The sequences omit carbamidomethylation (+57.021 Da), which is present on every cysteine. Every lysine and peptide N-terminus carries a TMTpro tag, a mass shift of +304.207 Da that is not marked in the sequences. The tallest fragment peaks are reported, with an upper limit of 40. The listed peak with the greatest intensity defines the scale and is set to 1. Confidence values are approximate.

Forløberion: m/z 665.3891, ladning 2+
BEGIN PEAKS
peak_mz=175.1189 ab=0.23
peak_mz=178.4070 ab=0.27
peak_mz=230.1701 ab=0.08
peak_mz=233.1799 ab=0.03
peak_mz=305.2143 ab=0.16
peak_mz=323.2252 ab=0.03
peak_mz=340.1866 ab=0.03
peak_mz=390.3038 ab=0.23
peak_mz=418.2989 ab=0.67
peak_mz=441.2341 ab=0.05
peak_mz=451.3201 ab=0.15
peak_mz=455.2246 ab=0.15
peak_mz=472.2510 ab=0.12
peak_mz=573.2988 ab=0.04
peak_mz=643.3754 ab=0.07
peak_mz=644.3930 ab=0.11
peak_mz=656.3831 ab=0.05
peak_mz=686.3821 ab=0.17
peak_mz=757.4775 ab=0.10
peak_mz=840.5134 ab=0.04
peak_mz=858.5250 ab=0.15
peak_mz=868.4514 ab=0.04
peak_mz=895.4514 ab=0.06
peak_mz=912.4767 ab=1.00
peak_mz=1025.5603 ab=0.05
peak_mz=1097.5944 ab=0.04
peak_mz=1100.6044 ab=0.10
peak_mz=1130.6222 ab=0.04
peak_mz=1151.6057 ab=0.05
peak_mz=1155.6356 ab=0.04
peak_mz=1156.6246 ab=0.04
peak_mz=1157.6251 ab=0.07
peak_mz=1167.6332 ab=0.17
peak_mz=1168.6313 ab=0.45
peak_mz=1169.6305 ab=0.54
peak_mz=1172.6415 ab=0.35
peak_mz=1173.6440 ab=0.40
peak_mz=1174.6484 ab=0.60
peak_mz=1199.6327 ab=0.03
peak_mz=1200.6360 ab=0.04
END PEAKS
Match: LPELTPAER, probability 99%
PTMs: only the fixed ones; Chemical formula: C53[13C]7H101N13[15N]2O18; Precursor mass error: +0.9 ppm; Explained intensity: 48%; Bond coverage: 5 of 8; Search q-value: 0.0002
Fragment matches:
175.1189,y1 +R
472.2510,y4 +PAE
573.2988,y5 +T
686.3821,y6 +L
912.4767,y8 +PE
418.2989,b1 +L
644.3930,b3 +PE
757.4775,b4 +L
858.5250,b5 +T
455.2246,y4-NH3
895.4514,y8-NH3
840.5134,b5-H2O
390.3038,a1
656.3831,precursor-H2O++
340.1866,internal PEL
441.2341,internal PELT
305.2143,cleaved tag

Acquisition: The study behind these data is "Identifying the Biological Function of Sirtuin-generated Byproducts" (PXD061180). Biological source: Homo sapiens. The digestion used trypsin. The spectra come from Orbitrap Fusion Lumos, and fragmentation was by HCD.